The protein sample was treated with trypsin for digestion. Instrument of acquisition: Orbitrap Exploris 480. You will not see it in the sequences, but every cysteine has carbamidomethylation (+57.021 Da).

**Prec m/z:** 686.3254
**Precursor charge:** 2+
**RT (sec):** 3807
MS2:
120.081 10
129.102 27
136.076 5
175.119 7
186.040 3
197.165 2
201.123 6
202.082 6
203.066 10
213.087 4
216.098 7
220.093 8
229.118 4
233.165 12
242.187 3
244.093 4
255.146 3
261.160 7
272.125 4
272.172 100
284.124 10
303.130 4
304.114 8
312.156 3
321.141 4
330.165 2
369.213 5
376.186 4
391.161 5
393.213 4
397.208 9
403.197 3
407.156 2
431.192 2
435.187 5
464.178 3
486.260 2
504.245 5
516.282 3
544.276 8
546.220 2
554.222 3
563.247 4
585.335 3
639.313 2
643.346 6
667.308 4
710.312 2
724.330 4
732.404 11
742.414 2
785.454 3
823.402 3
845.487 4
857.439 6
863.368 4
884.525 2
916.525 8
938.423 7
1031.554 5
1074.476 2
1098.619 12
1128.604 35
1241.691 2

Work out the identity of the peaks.
y2+ at 220.09 | y3+ at 321.14 | b2+ at 261.16 | b3+ at 376.19 | b4+ at 504.25 | b5+ at 667.31 | b6+ at 724.33 | b7+ at 823.40 | b8+ at 938.42 | y2-H2O+ at 202.08 | y2-NH3+ at 203.07 | y3-H2O+ at 303.13 | y3-NH3+ at 304.11 | a2+ at 233.17 | a5+ at 639.31 | internal-GVD at 272.13 | internal-DIT-H2O at 312.16 | internal-DIT at 330.17 | internal-FDQ at 391.16 | internal-DQY at 407.16 | internal-YGVD at 435.19 | internal-DQYG at 464.18 | internal-FDQY at 554.22 | immonium F at 120.08 | immonium Y at 136.08

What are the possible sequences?
IFDQYGVDITNS - 99%

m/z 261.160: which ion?
m/z 261.160 is due to b2+, that is, the first 2 residues (IF), charge 1+.

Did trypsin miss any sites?
None.

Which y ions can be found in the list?
y2 and y3.